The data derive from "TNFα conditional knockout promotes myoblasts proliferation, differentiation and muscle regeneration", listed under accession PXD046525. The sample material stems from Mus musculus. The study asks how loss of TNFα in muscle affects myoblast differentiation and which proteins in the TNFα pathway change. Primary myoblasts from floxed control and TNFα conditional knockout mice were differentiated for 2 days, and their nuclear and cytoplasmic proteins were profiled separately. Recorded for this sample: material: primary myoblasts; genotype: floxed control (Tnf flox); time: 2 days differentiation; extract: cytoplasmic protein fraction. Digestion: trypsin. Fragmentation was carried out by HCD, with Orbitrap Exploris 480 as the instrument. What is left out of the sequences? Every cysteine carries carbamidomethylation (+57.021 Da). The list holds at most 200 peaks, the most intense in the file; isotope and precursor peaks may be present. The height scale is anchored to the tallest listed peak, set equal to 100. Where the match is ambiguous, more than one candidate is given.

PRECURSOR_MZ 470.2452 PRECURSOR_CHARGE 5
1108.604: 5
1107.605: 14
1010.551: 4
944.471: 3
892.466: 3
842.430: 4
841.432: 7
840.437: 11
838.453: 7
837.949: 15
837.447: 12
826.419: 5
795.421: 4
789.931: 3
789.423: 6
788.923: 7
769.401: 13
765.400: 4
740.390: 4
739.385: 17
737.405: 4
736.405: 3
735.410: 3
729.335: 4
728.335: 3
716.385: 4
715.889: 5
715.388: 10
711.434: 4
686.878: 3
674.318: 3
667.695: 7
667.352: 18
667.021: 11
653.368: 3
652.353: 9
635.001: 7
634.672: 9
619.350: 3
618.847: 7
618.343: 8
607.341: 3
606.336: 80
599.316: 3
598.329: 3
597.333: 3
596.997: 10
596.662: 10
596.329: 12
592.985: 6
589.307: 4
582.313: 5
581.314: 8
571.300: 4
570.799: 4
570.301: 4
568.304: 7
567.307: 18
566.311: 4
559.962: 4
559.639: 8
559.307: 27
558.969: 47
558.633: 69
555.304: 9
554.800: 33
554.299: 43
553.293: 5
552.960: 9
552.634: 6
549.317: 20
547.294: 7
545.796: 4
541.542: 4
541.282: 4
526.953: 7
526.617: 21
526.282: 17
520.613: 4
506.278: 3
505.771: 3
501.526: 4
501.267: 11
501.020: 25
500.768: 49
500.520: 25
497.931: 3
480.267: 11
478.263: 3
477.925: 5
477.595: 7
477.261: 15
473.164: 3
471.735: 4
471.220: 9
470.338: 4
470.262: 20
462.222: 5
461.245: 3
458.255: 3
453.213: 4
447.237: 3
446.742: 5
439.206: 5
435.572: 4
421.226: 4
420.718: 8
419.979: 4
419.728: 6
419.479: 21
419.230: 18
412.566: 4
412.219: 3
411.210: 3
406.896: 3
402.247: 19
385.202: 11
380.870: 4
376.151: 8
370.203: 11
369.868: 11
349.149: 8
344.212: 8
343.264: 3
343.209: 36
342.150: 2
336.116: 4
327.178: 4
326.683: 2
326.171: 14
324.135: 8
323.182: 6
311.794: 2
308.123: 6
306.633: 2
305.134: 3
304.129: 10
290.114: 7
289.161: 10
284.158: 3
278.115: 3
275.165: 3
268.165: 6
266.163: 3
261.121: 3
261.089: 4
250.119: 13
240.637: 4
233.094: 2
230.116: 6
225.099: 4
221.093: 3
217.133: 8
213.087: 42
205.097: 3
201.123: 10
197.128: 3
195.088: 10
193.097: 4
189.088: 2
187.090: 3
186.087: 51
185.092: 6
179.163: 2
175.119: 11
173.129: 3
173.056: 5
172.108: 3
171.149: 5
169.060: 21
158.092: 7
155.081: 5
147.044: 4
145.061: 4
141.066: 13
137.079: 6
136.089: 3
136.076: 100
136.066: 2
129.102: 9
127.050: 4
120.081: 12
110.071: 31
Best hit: ANYPDLPFGHKPGITSATHPAR 99%
PTMs: none
Calculated mass: 2346.1869 Da
Precursor mass error: +1.2 ppm
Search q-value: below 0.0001
Organism: Mus musculus
Order not shown by the fragments: A1-N2, P20-A21
Assignments: H immonium 110.071, F immonium 120.081, Y immonium 136.076, Y immonium iso1 137.079, int PG 155.081, a2 158.092, b2-NH3 169.060, y3++ 172.108, y1 175.119, int PD-CO 185.092, b2 186.087, b2 iso1 187.090, int TS 189.088, int GH 195.088, int FG 205.097, int PD 213.087, y4++ 240.637, int NY-CO 250.119, int YP 261.121, int HK 266.163, int PGI 268.165, int NY 278.115, int GHK 323.182, int PDL 326.171, y6++ 326.683, int PDL iso1 327.178, y3 343.209, y3 iso1 344.212, b3 349.149, y11+++ 369.868, y11+++ iso1 370.203, int YPD 376.151, y12+++ 412.566, y8++ 420.718, int PFGH 439.206, y13+++ 458.255, y9++ 477.261, y4 480.267, y10++ 505.771, y15+++ 526.282, y15+++ iso1 526.617, y15+++ iso2 526.953, y11++ 554.299, y11++ iso1 554.800, y11++ iso2 555.304, y16+++ 558.633, y16+++ iso1 558.969, y16+++ iso2 559.307, y16+++ iso3 559.639, int PFGHK 567.307, y5 581.314, y5 iso1 582.313, y17+++ 596.329, y17+++ iso1 596.662, y17+++ iso2 596.997, y17+++ iso3 597.333, y12++ 618.343, y12++ iso1 618.847, y12++ iso2 619.350, y18+++ 634.672, y18+++ iso1 635.001, y6 652.353, y19+++ 667.021, y19+++ iso1 667.352, b6 674.318, y13++ 686.878, y14++ 715.388, y14++ iso1 715.889, y14++ iso2 716.385, y7 739.385, y7 iso1 740.390, y15++ 788.923, y15++ iso1 789.423, y15++ iso2 789.931, y16++ 837.447, y16++ iso1 837.949, y16++ iso2 838.453, y8 840.437